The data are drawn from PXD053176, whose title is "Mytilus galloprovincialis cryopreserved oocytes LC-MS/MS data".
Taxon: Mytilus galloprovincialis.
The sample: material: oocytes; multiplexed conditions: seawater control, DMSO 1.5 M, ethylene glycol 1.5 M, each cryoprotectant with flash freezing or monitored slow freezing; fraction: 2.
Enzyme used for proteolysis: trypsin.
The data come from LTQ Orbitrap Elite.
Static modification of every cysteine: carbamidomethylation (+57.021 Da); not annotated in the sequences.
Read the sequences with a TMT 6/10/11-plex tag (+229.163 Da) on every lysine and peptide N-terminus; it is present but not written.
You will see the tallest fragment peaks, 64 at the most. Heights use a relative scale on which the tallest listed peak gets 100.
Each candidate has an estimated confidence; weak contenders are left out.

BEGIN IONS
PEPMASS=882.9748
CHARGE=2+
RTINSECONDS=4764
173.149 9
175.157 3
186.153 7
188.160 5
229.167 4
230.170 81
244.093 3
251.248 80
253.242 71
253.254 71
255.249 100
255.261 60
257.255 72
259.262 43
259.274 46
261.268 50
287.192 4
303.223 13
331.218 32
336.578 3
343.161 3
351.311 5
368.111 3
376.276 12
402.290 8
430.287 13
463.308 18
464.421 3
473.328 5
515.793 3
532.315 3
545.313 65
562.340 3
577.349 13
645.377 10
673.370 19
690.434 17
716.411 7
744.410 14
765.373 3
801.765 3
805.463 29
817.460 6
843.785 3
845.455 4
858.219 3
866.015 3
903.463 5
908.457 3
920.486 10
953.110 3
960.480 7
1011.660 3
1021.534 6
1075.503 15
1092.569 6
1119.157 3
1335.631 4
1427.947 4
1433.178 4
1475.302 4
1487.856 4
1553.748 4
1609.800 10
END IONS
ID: TVDQATN[Deamidated]DINSK
How sure: 99%
Modified residues: deamidation on N7
Formula: C68[13C]8H127N17[15N]2O28
Backbone bonds with an ion: 11 of 11
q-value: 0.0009
Protein: ZP domain-containing protein (MGAL_10B052630, A0A8B6FDI6)
Protein positions: 466-477
Assigned peaks:
230.170  whole tag
303.223  a1+
331.218  b1+
343.161  int(VDQ)
376.276  y1+
402.290  a2+
430.287  b2+
463.308  y2+
545.313  b3+
577.349  y3+
645.377  a4+
673.370  b4+
690.434  y4+
716.411  a5+
744.410  b5+
805.463  y5+
817.460  a6+
845.455  b6+
903.463  y6-NH3+
920.486  y6+
960.480  b7+
1021.534  y7+
1075.503  b8+
1092.569  y8+